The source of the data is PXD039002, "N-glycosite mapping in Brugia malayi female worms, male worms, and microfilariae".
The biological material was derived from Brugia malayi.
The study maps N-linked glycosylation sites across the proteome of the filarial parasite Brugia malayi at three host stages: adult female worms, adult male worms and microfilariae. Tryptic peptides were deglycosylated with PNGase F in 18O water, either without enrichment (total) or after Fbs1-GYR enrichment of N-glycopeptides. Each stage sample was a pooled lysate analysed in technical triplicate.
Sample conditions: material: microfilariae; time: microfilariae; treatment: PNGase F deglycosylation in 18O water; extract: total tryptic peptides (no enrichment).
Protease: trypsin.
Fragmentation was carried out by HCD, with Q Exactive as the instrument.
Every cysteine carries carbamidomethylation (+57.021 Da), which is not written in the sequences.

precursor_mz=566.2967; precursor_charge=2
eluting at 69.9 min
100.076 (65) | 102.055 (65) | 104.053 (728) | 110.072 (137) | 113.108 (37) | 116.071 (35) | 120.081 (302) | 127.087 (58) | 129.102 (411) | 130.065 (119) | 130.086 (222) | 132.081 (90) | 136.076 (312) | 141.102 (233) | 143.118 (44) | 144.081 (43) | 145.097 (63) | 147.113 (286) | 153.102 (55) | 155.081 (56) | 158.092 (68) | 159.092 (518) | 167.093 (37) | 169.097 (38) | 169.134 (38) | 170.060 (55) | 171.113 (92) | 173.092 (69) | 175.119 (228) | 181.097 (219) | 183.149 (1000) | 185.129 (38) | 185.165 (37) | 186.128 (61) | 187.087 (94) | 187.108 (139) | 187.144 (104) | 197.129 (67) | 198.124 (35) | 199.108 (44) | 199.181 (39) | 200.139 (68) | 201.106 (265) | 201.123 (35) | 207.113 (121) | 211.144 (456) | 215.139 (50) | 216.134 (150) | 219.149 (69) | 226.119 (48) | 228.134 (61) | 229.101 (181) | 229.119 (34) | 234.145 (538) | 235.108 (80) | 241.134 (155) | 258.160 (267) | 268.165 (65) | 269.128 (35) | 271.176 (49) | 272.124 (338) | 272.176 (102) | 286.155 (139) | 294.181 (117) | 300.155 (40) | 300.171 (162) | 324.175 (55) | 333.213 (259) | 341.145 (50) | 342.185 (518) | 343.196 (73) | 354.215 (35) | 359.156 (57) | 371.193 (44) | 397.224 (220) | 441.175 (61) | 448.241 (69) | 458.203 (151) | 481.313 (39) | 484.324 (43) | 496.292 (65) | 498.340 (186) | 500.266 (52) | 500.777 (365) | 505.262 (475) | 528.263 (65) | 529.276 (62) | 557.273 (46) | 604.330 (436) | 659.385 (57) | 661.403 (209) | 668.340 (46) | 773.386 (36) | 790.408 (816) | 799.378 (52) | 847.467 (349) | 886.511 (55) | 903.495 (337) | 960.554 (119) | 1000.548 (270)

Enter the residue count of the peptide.
Residue count: 10.

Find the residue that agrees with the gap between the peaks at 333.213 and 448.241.
A difference of 115.028 is observed; it matches aspartate (D), residue mass 115.027.

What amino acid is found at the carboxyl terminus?
Lysine, i.e. K.

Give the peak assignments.
m/z 183.149: int. PI-28
m/z 790.408: y7
m/z 104.053: immonium M
m/z 234.145: y2
m/z 159.092: immonium W
m/z 342.185: b3
m/z 505.262: y5
m/z 211.144: int. PI
m/z 604.330: y6
m/z 129.102: y1-18
m/z 500.777: y9(2+)
m/z 272.124: int. VGD
m/z 903.495: y8
m/z 147.113: y1
m/z 1000.548: y9
m/z 258.160: int. WV-28
m/z 201.106: a2
m/z 333.213: y3
m/z 130.086: y1-17
m/z 397.224: int. PIW
m/z 229.101: b2
m/z 300.171: int. IW
m/z 458.203: int. WVGD
m/z 216.134: y2-18
m/z 286.155: int. WV
m/z 187.108: int. VS
m/z 272.176: int. IW-28
m/z 448.241: y4
m/z 528.263: b4
m/z 496.292: int. PIWV
m/z 359.156: int. GDVS
m/z 324.175: b3-18
m/z 799.378: b7
m/z 500.266: a4
m/z 668.340: int. PIWVGD
m/z 371.193: int. VGDV
m/z 169.097: int. VS-18
m/z 773.386: y7-17

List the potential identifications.
MPIWVGDVSK
Estimated confidence: almost certain, 99%
Lower-ranked matches: none close